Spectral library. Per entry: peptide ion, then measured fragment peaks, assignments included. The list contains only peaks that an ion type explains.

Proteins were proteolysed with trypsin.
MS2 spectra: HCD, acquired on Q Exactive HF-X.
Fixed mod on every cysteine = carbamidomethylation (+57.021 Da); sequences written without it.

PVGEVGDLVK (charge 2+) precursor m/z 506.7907
129.104 509 y1-H2O
130.088 224 y1-NH3
147.115 443 y1
169.136 999 a2
197.131 278 b2
246.185 100 y2
254.153 75 b3
359.271 77 y3
383.201 64 b4
531.324 81 y5
654.318 75 b7
749.391 94 b8-H2O
816.458 659 y8
915.529 232 y9
Estimated probability: 0.90

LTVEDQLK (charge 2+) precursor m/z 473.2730
101.073 136 immonium Q
129.104 883 y1-H2O
130.088 211 y1-NH3
147.115 339 y1
187.147 848 a2
197.131 283 b2-H2O
215.142 456 b2
260.201 203 y2
296.203 88 b3-H2O
371.233 98 y3-NH3
373.139 119 EDQ internal
388.262 123 y3
503.290 320 y4
632.334 655 y5
731.404 999 y6
832.455 654 y7
Estimated probability: 0.99

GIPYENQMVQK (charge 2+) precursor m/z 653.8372
101.073 64 immonium Q
102.057 61 immonium E
104.055 99 immonium M
129.104 334 y1-H2O
130.088 116 y1-NH3
136.078 441 immonium Y
143.120 380 a2
147.115 259 y1
171.115 77 b2
226.086 88 EN-H2O internal
228.138 137 VQ internal
233.132 427 PY-CO internal
244.096 95 EN internal
257.164 66 y2-H2O
258.148 120 y2-NH3
261.128 199 PY internal
275.175 103 y2
374.247 76 y3
390.169 69 PYE internal
568.783 999 y9 2+
632.277 65 PYENQ internal
747.394 116 y6
763.314 69 PYENQM internal
876.437 320 y7
1039.505 253 y8
1136.556 170 y9
Estimated probability: 0.99